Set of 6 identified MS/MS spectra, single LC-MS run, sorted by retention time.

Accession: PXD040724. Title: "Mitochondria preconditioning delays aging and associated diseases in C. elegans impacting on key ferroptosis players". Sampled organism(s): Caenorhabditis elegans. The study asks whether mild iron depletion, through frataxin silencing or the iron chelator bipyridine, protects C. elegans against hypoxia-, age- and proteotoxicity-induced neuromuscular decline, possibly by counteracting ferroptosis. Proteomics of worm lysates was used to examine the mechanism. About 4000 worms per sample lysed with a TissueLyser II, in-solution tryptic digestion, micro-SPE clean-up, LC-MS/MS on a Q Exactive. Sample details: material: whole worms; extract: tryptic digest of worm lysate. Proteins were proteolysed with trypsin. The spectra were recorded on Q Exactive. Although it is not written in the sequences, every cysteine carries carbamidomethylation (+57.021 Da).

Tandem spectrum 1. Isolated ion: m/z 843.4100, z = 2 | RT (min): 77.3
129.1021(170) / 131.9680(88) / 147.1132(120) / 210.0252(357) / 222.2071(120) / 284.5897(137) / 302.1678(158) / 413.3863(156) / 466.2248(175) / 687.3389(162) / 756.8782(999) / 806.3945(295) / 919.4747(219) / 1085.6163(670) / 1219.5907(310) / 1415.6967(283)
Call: DGPPVWNIGDEETKK at M+1, probability 0.90
Mods: none; Chemical formula: C74H113N19O26; Intensity explained: 58%; Cleavages seen: 6 of 14
Annotated peaks: 756.8782 is y13(2+) | 1219.5907 is y10 | 806.3945 is y7 | 1415.6967 is y12 | 919.4747 is y8 | 466.2248 is b5 | 129.1021 is y1-18 | 147.1132 is y1

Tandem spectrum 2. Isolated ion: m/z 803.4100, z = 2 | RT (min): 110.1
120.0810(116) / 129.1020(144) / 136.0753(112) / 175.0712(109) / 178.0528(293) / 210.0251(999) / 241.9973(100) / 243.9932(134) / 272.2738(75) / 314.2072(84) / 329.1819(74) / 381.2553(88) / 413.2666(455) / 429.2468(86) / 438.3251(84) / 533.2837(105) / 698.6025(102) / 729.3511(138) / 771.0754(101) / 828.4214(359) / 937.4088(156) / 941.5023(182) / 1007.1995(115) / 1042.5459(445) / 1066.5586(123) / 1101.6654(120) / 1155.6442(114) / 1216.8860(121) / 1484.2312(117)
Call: SSSTSLTLVNFYGTK at M+1, probability 0.90
Mods: none; Chemical formula: C71H113N17O25; Intensity explained: 34%; Cleavages seen: 6 of 14
Annotated peaks: 1042.5459 is y9 | 828.4214 is y7 | 941.5023 is y8 | 129.1020 is y1-18 | 729.3511 is y6 | 120.0810 is immonium F | 1155.6442 is y10 | 136.0753 is immonium Y | 175.0712 is b2 | 314.2072 is int(TLV)

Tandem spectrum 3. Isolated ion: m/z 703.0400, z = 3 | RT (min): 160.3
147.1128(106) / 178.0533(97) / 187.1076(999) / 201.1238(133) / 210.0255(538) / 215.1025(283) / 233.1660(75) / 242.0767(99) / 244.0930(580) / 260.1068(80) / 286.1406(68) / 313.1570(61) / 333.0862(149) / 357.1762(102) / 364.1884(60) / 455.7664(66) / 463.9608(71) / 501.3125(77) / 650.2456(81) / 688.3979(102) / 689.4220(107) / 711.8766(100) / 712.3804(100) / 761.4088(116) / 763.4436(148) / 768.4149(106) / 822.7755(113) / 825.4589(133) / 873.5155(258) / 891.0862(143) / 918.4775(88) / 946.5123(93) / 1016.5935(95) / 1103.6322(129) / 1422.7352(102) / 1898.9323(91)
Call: DVDQLIDGFSTEGDLLLKK at M+1, probability 0.90
Mods: none; Chemical formula: C93H152N22O33; Intensity explained: 40%; Cleavages seen: 6 of 18
Annotated peaks: 187.1076 is a2 | 215.1025 is b2 | 1103.6322 is y10 | 147.1128 is y1 | 768.4149 is y14(2+) | 1422.7352 is y13 | 357.1762 is int(DQL) | 712.3804 is y13(2+) iso1 | 711.8766 is y13(2+) | 1016.5935 is y9 | 946.5123 is y17(2+) | 286.1406 is int(IDG)

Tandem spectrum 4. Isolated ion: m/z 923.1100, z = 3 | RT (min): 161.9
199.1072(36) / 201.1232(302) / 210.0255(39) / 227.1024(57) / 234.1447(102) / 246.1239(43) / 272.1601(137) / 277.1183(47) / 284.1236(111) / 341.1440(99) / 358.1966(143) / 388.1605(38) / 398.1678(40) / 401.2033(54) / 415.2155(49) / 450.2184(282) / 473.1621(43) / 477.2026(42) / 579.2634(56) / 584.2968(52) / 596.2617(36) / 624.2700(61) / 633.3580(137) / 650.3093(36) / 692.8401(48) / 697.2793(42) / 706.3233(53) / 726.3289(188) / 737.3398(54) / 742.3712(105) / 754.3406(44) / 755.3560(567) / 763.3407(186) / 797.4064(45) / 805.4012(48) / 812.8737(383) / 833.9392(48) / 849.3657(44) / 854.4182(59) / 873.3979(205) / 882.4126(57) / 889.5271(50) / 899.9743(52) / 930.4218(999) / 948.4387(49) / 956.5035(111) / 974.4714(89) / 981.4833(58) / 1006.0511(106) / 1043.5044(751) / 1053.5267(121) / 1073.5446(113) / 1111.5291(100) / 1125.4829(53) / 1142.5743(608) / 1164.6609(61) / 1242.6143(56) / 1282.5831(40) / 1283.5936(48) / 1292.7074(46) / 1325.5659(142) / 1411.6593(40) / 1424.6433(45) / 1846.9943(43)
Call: TVAEFEKFTGGDENVVIGFFESESK at M+1, probability 0.99
Mods: none; Chemical formula: C125H184N28O43; Intensity explained: 58%; Cleavages seen: 16 of 24
Annotated peaks: 930.4218 is y8 | 1043.5044 is y9 | 1142.5743 is y10 | 812.8737 is b15(2+) | 201.1232 is b2 | 450.2184 is y4 | 873.3979 is y7 | 726.3289 is y6 | 763.3407 is b14(2+) | 272.1601 is b3 | 1053.5267 is b9 | 234.1447 is y2 | 579.2634 is y5 | 401.2033 is b4 | 706.3233 is b13(2+) | 1283.5936 is y23(2+) | 805.4012 is b7 | 277.1183 is int(EF) | 754.3406 is b14-18(2+) | 1282.5831 is b12

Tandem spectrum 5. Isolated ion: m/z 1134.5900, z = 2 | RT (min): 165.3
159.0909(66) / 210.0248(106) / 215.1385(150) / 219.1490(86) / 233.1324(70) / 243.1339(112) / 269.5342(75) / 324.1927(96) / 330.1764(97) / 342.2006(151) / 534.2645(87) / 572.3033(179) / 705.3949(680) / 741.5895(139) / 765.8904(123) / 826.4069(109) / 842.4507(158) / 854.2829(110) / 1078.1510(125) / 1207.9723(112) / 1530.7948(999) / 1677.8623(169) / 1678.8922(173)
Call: EIVFTFPSDYILHPFQSVK at M+1, probability 0.90
Mods: none; Chemical formula: C110H159N23O29; Intensity explained: 65%; Cleavages seen: 6 of 18
Annotated peaks: 1530.7948 is y13 | 705.3949 is y6 | 572.3033 is b5-18 | 1677.8623 is y14 | 842.4507 is y7 | 342.2006 is b3 | 215.1385 is a2 | 243.1339 is b2 | 324.1927 is b3-18

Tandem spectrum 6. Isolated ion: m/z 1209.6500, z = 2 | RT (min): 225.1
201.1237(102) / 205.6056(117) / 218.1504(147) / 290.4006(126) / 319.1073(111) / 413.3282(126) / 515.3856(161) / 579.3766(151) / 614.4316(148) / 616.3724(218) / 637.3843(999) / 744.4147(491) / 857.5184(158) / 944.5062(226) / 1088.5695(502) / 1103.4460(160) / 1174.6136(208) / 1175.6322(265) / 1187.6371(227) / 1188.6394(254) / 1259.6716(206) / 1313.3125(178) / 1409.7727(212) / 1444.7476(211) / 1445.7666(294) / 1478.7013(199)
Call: VLSLEGNFLDAAVCALGAALVDAK at M+1, probability 0.85; else VLSLEGN[Deamidated]FLDAAVCALGAALVDAK, probability 0.05
The extra dalton could be deamidation or an isotope peak.
Mods: only the fixed ones; Chemical formula: C107H177N27O34S; Intensity explained: 37%; Cleavages seen: 7 of 23
Annotated peaks, assuming the first: 1088.5695 is b10 | 744.4147 is y8 | 1188.6394 is y12 iso1 | 1187.6371 is y12 | 616.3724 is y6 | 1444.7476 is y15 | 857.5184 is y9 | 218.1504 is y2 | 201.1237 is y2-17